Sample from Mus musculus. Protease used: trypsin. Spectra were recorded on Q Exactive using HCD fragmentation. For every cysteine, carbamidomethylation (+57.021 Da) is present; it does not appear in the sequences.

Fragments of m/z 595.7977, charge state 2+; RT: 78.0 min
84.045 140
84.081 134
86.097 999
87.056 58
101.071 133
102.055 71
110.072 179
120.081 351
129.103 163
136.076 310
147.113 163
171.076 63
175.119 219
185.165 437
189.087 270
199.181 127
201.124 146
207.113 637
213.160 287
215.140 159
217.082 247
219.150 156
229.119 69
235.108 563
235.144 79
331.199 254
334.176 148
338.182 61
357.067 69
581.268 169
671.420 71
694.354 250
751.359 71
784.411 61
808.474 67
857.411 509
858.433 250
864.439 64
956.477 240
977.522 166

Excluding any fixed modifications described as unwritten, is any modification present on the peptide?
No, none to report.

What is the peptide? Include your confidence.
1) SFVYINEYR [0.99]

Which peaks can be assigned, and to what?
84.045 -> imm E-H2O | 86.097 -> imm L/I | 87.056 -> imm N | 102.055 -> imm E | 120.081 -> imm F | 136.076 -> imm Y | 175.119 -> y1 | 207.113 -> a2 | 235.108 -> b2 | 334.176 -> b3 | 338.182 -> y2 | 581.268 -> y4 | 694.354 -> y5 | 857.411 -> y6 | 956.477 -> y7

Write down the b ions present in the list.
b2 and b3.

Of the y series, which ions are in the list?
y1, y2, y4, y5, y6 and y7.

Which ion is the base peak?
m/z 86.097 represents imm L/I, namely the immonium ion of leucine or isoleucine.

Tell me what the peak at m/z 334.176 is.
The ion at m/z 334.176 is b3, corresponding to the first 3 residues (SFV), charge 1+.